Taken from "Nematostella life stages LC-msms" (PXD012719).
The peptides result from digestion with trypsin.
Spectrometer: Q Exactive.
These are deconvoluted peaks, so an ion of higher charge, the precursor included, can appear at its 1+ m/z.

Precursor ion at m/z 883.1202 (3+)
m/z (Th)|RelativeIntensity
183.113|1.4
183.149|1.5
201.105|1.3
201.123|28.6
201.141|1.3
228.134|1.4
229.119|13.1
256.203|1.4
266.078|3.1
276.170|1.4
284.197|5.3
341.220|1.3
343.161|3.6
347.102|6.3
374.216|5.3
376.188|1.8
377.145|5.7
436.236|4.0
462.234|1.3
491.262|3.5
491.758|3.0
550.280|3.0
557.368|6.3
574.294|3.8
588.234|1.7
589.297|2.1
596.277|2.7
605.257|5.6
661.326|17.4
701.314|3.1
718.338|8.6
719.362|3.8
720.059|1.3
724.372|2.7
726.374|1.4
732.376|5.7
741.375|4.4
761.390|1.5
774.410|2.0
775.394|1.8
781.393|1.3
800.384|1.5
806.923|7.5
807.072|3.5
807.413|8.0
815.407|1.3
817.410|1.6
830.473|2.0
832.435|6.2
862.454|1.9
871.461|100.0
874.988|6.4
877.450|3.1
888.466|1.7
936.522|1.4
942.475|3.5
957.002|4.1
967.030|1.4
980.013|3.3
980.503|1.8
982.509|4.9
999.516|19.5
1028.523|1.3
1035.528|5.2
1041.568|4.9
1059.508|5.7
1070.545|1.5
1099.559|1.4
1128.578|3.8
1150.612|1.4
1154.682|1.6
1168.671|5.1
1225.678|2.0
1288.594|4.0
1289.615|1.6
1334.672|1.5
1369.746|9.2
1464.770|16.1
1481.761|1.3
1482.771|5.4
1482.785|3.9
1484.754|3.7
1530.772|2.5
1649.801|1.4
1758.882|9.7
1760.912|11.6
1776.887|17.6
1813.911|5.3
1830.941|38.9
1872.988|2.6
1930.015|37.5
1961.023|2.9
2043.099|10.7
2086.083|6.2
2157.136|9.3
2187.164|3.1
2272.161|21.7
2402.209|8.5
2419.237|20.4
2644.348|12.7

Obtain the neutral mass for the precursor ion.
Subtract 1.00728 from the m/z and multiply the result by 3: 2646.339 Da.

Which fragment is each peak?
  201.123 a2
  228.134 internal NL
  229.119 b2
  276.170 internal FK
  284.197 internal LVA
  343.161 internal DNL
  374.216 y3
  376.188 b3
  377.145 internal FDN
  436.236 y8^2
  491.262 y9-H2O^2
  491.758 y9-NH3^2
  574.294 y5
  588.234 b5-NH3
  605.257 b5
  661.326 y6
  701.314 b6-NH3
  718.338 b6
  774.410 y7
  800.384 b7-NH3
  806.923 y14^2
  817.410 b7
  871.461 y8
  877.450 prec-NH3^3
  957.002 y17-NH3^2
  982.509 y9-NH3
  999.516 y9
  1028.523 b18-H2O^2
  1035.528 b9
  1070.545 y19-NH3^2
  1128.578 b20-H2O^2
  1484.754 y13
  1758.882 b15-H2O
  1776.887 b15
  1813.911 y16-NH3
  1830.941 y16
  1930.015 y17
  2043.099 y18
  2157.136 y19
  2272.161 y20
  2402.209 y21-NH3
  2419.237 y21

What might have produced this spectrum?
DIFDNLVAFKENNKQPISAEAQR
Confidence: 0.99
Alternative assignments: n/a

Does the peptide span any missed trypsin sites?
2: after K10 and K14.

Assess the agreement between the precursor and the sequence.
Error -0.5 ppm vs. calculated m/z 883.1207.